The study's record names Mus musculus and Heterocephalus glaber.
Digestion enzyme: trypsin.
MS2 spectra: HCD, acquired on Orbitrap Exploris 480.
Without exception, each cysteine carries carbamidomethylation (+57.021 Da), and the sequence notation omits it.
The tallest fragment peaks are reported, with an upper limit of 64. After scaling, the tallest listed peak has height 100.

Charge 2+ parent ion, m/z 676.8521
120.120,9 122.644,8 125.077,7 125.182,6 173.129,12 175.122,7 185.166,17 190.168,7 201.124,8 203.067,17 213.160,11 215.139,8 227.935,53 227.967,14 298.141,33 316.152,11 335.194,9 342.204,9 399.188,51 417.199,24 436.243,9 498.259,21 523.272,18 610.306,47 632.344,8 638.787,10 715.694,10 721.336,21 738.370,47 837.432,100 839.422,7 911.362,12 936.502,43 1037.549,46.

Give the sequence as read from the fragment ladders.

The neutral mass calculated from the precursor m/z 676.8521 and charge 2+ is 1351.690 Da.

The y ladder begins at 19.018 (water plus a proton) and is read from the C-terminus:
y? 335.194: +316.176 = a gap, not read here
y? 436.243: +101.049 = T
y? 523.272: +87.029 = S
y? 610.306: +87.034 = S
y? 738.370: +128.064 = Q
y? 837.432: +99.062 = V
y? 936.502: +99.070 = V
y? 1037.549: +101.047 = T
Beyond the last y ion, up to the whole peptide (MH+): 315.15 = a gap, not read here

b series | from N-terminus | start H+ (1.007):
b2 203.067: +202.060 = tentatively A + M, or D + S, order unknown
b3 316.152: +113.085 = L/I
b4 417.199: +101.047 = T

The steps fix <202.060>LTVVQSST<316.176>, where a mass stands for residues that they leave open. Any L could be I.

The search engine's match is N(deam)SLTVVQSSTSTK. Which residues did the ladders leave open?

202.060 Da is N(deam)S, whose residues add up to 202.059.
316.176 Da is STK, whose residues add up to 316.175.
Its calculated mass is 1351.683 Da, and the precursor gives 1351.690.

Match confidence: confident
Fragment ions: internal SL-CO at 173.129, internal SL at 201.124, b2 at 203.067, internal LT at 215.139, b3-H2O at 298.141, b3 at 316.152, y3 at 335.194, b4-H2O at 399.188, b4 at 417.199, y4 at 436.243, b5-H2O at 498.259, y5 at 523.272, y6 at 610.306, y7-NH3 at 721.336, y7 at 738.370, y8 at 837.432, y9 at 936.502, y10 at 1037.549